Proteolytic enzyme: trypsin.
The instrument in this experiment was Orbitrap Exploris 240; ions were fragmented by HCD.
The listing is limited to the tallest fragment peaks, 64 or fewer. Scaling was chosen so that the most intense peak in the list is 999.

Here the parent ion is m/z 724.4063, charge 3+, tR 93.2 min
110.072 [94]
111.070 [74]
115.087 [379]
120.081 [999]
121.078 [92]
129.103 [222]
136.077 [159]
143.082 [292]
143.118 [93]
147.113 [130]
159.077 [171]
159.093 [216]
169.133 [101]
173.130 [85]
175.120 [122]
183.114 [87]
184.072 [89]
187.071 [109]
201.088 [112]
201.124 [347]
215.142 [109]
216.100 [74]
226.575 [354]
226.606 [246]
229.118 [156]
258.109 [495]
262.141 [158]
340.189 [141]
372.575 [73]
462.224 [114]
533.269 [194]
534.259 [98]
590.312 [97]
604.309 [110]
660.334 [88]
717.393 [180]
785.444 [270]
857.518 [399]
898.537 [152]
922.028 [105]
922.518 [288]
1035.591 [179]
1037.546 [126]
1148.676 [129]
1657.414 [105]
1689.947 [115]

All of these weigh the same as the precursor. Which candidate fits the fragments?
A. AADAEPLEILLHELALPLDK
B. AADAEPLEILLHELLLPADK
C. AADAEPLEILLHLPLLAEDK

C fits best. Matches among the b and y ions: 9 for A, 9 for B and 11 for C.

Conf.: high, 99%
Peak annotations:
- 110.072: imm(H)
- 115.087: a2
- 129.103: y1-18
- 143.082: b2
- 147.113: y1
- 258.109: b3
- 262.141: y2
- 340.189: int. EPL
- 462.224: y4
- 785.444: y7
- 857.518: y15(2+)
- 898.537: y8
- 922.028: y16(2+)
- 1035.591: y9
- 1148.676: y10